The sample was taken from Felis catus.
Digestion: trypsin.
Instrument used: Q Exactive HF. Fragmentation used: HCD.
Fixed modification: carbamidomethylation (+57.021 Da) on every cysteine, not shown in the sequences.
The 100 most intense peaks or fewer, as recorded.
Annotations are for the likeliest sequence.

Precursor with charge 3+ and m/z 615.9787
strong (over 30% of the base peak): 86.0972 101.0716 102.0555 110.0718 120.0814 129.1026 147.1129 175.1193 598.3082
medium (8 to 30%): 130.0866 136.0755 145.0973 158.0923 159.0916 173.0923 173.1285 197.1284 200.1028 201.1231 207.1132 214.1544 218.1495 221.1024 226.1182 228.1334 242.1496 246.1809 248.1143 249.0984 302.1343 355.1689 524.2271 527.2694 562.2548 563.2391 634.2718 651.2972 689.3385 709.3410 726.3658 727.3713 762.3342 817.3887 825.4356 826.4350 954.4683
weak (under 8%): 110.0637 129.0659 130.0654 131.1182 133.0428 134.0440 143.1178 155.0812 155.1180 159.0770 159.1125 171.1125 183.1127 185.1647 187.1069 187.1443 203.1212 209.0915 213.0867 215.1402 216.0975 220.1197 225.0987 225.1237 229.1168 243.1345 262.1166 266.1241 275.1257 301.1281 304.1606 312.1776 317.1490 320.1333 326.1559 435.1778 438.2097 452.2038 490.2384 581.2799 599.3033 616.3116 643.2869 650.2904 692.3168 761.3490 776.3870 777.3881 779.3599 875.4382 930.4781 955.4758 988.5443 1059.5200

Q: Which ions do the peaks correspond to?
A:
y1 +R 175.1193
y2 +H 312.1776
y4 +SQ 527.2694
y5 +A 598.3082
y6 +Q 726.3658
y7 +V 825.4356
y8 +E 954.4683
b2 +QH 266.1241
b3 +W 452.2038
b5 +QA 651.2972
b5++ 326.1559
b6 +Q 779.3599
y1-NH3 158.0923
y5-NH3 581.2799
y6-NH3 709.3410
y6-NH3++ 355.1689
y12-NH3++ 689.3385
b2-H2O 248.1143
b2-NH3 249.0984
b3-NH3 435.1778
b4-H2O 562.2548
b4-NH3 563.2391
b5-NH3 634.2718
b5-H2O++ 317.1490
b6-H2O 761.3490
b6-NH3 762.3342
b7-NH3++ 438.2097
a1 101.0716
AS internal 159.0770
QA internal 200.1028
EV-CO internal 201.1231
QL-CO internal 214.1544
LE-CO internal 215.1402
SQ internal 216.0975
LE-H2O internal 225.1237
VQ internal 228.1334
EV internal 229.1168
QL internal 242.1496
LE internal 243.1345
imm L/I 86.0972
imm E 102.0555
imm H 110.0718
imm W 159.0916
y6 M+1 727.3713
y7 M+1 826.4350
y8 M+1 955.4758

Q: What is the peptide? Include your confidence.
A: QHWQAQLEVQASQHR
How sure: secure, 99%
Close rivals: -
Probable co-eluting peptide: TAELQAQWER/2 at m/z 616.31, with b2 173.0923, b3 302.1343, y2 304.1606, y3 490.2384, y7 930.4781, y8 1059.5200